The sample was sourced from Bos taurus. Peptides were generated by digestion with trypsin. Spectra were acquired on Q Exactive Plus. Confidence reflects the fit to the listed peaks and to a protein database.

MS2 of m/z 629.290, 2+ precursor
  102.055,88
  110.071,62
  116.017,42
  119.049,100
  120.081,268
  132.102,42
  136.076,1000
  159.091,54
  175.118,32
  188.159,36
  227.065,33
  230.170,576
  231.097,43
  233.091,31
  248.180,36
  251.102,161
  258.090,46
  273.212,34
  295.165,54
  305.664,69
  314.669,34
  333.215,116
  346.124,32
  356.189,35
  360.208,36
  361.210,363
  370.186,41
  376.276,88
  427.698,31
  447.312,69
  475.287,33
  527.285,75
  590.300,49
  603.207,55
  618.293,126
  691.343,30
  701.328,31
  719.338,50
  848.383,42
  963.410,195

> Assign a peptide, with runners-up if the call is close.
(tmt)-MPC(cam)TEDYL [0.99]

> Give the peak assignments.
132.102 y1 | 295.165 y2 | 361.210 b1 | 618.293 b3 | 719.338 b4 | 848.383 b5 | 963.410 b6 | 701.328 b4-H2O | 333.215 a1 | 590.300 a3 | 691.343 a4 | 231.097 int. TE | 258.090 int. PC(cam) | 346.124 int. TED | 603.207 int. PC(cam)TED | 102.055 imm E | 136.076 imm Y | 230.170 tag ion

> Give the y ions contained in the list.
y1 and y2.